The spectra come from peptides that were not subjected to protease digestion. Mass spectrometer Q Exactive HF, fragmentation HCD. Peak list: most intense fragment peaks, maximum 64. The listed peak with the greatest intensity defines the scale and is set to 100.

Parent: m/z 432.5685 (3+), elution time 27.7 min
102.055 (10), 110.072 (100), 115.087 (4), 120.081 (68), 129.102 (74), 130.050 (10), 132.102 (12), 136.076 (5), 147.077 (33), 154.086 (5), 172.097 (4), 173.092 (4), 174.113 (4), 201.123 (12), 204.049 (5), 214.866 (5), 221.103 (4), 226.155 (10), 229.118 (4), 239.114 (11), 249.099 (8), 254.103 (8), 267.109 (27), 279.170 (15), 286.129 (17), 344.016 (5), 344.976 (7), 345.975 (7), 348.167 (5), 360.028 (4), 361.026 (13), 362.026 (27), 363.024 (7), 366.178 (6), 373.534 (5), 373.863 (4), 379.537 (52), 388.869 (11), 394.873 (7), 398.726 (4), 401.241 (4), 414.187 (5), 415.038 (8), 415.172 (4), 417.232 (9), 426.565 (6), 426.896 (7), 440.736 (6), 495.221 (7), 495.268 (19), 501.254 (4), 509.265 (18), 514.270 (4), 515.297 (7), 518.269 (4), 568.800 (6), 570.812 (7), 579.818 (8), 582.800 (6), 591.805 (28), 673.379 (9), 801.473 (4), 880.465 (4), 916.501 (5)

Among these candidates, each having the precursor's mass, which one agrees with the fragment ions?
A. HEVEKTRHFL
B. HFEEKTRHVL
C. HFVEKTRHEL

The answer is A.

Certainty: very high, 99%
Fragment annotation:
110.072,immonium H
120.081,immonium F
267.109,b2
509.265,b8^2
279.170,y2
132.102,y1
201.123,int(EV-CO)
239.114,a2
102.055,immonium E
673.379,y5
249.099,b2-H2O
579.818,y9^2
426.896,precursor-NH3^3
515.297,y8^2
570.812,y9-H2O^2
495.221,b4
426.565,precursor-H2O^3
440.736,b7^2
582.800,b9^2
366.178,b3
348.167,b3-H2O
801.473,y6
880.465,b7
401.241,y6^2
229.118,int(EV)